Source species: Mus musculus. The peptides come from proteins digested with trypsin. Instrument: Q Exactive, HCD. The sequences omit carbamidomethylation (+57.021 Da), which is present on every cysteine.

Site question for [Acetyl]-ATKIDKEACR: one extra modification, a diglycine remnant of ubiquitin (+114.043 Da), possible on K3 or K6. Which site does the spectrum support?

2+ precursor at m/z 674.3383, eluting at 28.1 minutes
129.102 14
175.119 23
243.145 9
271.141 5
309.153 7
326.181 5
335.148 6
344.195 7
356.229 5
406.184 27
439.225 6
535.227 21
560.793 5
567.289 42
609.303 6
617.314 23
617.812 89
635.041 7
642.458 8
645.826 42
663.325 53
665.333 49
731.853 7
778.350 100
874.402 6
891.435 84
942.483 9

K3 is the site: [Acetyl]-ATK[GG]IDKEACR. The evidence from y5 at 663.325, y6 at 778.350 and y7 at 891.435 fits K3 and not K6.

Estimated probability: 0.99
Fragment matches: [(175.119, "y1"), (326.181, "int. TK[GG]-18"), (335.148, "y2"), (344.195, "int. TK[GG]"), (356.229, "int. K[GG]I"), (406.184, "y3"), (439.225, "b3-18"), (535.227, "y4"), (567.289, "y8^2+"), (609.303, "y9-17^2+"), (617.812, "y9^2+"), (663.325, "y5"), (665.333, "prec-18^2+"), (778.350, "y6"), (874.402, "y7-17"), (891.435, "y7"), (942.483, "b7")]